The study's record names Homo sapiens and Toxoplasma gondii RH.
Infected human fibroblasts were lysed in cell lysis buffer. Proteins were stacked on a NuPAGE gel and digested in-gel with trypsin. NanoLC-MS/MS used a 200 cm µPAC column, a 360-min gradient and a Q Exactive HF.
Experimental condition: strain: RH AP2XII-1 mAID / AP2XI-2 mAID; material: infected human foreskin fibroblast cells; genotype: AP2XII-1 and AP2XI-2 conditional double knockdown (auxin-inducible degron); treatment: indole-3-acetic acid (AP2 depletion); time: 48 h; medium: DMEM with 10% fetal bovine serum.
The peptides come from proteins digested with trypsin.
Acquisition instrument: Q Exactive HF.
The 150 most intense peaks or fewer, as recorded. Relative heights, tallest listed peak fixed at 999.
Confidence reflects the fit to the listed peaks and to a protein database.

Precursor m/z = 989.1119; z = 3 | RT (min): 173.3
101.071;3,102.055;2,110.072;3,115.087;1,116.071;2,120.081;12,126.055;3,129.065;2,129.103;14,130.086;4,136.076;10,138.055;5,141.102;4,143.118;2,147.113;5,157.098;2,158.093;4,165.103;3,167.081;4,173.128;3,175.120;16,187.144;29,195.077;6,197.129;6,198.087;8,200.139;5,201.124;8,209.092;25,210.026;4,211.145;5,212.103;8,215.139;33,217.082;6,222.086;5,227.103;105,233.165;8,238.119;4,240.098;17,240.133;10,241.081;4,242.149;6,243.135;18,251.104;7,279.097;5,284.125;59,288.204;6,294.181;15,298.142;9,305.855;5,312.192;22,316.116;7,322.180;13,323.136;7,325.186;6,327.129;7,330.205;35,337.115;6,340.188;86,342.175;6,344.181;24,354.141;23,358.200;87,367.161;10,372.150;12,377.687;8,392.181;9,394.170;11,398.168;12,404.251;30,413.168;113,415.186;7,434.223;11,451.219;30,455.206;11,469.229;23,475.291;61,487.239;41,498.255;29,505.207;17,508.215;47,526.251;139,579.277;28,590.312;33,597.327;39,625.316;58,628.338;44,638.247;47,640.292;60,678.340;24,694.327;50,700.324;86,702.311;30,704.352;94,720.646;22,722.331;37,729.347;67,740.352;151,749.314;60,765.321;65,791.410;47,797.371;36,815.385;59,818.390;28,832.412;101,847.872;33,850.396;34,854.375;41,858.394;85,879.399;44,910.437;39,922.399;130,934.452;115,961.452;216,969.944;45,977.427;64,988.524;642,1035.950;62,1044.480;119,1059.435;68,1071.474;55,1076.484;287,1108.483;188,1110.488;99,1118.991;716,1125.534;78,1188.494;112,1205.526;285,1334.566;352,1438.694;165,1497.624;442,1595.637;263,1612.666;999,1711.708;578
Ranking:
1) [Acetyl]-TTLEQNPADELVDYEEDEQNDAKEK (very strong, 99%)
Mass error: +4.8 ppm
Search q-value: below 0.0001
Protein match: RNA helicase (BN1205_037430, B9Q0C6)
Position in protein: 2-26
Protein's organism: Toxoplasma gondii
Measured neutral mass: 2964.314 Da
Order not fixed by the main ion series: T1-L3, Q5-N6, P7-D9, E10-L11, K23-E24
Assignments:
101.071  immonium Q
102.055  immonium E
116.071  a1
129.103  y1-H2O
130.086  y1-NH3
136.076  immonium Y
147.113  y1
187.144  int TL-CO
197.129  int TL-H2O
200.139  int AK
212.103  int NP
215.139  int TL
227.103  b2-H2O
243.135  int LE
251.104  int DY-CO
279.097  int DY
284.125  int PAD
330.205  a3
340.188  b3-H2O
344.181  int TLE
354.141  int EQN-H2O
358.200  b3
372.150  int EQN
398.168  int NPAD
404.251  y3
413.168  int PADE
469.229  b4-H2O
475.291  y4
487.239  b4
526.251  int PADEL
590.312  y5
625.316  int PADELV
704.352  y6
729.347  b6
749.314  y12(2+)
815.385  y7-NH3
832.412  y7
847.872  y14-NH3(2+)
961.452  y8
977.427  y16(2+)
1059.435  y9-NH3
1076.484  y9
1110.488  y19-NH3(2+)
1118.991  y19(2+)
1188.494  y10-NH3
1205.526  y10
1334.566  y11
1497.624  y12
1595.637  y13-NH3
1612.666  y13
1711.708  y14